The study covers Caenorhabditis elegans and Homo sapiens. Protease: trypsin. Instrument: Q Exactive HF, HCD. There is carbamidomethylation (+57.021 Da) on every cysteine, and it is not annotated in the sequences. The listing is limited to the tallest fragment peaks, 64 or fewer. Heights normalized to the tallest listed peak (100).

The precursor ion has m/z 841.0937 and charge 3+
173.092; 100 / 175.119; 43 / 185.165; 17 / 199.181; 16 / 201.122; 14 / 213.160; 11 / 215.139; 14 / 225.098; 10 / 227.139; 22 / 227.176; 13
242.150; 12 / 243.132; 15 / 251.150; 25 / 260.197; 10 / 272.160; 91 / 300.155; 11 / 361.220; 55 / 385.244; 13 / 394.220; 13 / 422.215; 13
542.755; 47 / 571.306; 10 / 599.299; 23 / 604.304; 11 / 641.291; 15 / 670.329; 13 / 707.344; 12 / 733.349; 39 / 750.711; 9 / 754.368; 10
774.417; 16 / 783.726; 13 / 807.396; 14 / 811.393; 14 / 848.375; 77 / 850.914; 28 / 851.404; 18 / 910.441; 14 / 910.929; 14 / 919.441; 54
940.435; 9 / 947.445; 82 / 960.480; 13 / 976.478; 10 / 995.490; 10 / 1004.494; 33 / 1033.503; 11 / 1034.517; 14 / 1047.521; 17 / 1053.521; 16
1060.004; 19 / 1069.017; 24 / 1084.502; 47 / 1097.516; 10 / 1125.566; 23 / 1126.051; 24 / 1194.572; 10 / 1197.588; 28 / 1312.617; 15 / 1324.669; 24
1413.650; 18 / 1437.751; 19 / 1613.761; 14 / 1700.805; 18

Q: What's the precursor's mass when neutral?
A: Take the m/z, subtract 1.00728, multiply what remains by 3, and you get 2520.259 Da.

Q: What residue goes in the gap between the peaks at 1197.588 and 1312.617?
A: The step is 115.029; aspartate (D) has residue mass 115.027 and matches it.

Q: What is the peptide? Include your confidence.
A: TAVIEGLHSSLTDLHVDEQDSVR
Estimated probability: 0.99

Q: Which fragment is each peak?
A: 173.09 (b2); 175.12 (y1); 185.17 (int VI-CO); 201.12 (int SL); 213.16 (int VI); 215.14 (int LT); 225.10 (int HS); 243.13 (int IE); 251.15 (int LH); 272.16 (b3); 300.16 (int IEG); 361.22 (y3); 385.24 (b4); 542.76 (y9^2+); 571.31 (b6); 599.30 (y10^2+); 604.30 (y5); 707.34 (y12^2+); 733.35 (y6); 750.71 (y20^3+); 783.73 (y21^3+); 807.40 (y14^2+); 848.38 (y7); 850.91 (y15^2+); 910.44 (y16-H2O^2+); 910.93 (y16-NH3^2+); 919.44 (y16^2+); 947.45 (y8); 995.49 (y18-H2O^2+); 1004.49 (y18^2+); 1060.00 (y19-H2O^2+); 1069.02 (y19^2+); 1084.50 (y9); 1125.57 (y20^2+); 1197.59 (y10); 1312.62 (y11); 1324.67 (b13); 1413.65 (y12); 1437.75 (b14); 1613.76 (y14); 1700.81 (y15)